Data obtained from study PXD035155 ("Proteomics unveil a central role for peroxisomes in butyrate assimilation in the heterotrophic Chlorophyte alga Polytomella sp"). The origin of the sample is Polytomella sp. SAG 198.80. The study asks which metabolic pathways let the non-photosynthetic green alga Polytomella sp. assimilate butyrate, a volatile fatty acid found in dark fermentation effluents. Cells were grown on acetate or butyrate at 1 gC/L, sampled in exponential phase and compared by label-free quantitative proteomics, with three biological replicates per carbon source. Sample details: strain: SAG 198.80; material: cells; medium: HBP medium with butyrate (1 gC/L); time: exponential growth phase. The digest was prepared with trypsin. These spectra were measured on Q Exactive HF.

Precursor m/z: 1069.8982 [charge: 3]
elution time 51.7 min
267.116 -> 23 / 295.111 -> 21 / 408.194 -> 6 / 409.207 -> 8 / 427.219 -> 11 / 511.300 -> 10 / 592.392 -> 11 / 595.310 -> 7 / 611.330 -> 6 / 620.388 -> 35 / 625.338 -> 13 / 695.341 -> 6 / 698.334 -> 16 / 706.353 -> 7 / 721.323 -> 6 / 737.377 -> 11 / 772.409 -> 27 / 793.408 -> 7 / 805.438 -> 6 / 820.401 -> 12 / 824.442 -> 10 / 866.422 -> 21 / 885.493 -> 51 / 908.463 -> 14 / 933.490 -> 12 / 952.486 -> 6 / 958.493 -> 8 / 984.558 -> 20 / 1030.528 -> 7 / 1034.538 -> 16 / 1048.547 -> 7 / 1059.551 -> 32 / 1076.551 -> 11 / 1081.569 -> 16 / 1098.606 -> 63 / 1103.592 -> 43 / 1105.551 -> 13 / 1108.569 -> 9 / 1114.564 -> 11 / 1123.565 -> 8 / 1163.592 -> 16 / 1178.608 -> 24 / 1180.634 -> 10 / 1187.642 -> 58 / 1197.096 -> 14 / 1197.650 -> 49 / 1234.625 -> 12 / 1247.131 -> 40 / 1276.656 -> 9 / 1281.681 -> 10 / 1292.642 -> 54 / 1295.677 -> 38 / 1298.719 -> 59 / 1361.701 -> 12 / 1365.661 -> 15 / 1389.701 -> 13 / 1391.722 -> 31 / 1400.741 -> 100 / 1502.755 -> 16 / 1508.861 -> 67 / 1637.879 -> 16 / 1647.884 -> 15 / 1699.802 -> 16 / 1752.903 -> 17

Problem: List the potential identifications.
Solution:
1. MYLPLSEPAPLKDDEPITVNVLFNHVQK (0.99)

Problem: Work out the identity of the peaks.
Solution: 1400.741 [y(25)(2+)], 1508.861 [y(13)], 1098.606 [y(9)], 1298.719 [y(11)], 1187.642 [y(21)(2+)], 885.493 [y(7)], 1103.592 [y(19)(2+)], 1295.677 [y(23)(2+)], 1391.722 [y(25)-H2O(2+)], 772.409 [y(6)], 267.116 [a(2)], 295.111 [b(2)], 984.558 [y(8)], 1752.903 [y(15)], 698.334 [int PLKDDE], 1637.879 [y(14)], 1081.569 [y(9)-NH3], 1699.802 [b(15)], 625.338 [y(5)], 427.219 [int PLSE], 511.300 [y(4)], 1281.681 [y(11)-NH3], 1180.634 [y(10)-NH3], 595.310 [int PLSEPA], 408.194 [b(3)]

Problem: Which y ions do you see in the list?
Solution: y4, y5, y6, y7, y8, y9, y11, y13, y14, y15, y19, y21, y23 and y25.

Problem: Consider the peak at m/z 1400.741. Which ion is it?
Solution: Peak m/z 1400.741 -> y(25)(2+): the last 25 residues (PLSEPAPLKDDEPITVNVLFNHVQK), charge 2+.

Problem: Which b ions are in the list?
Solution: b2, b3 and b15.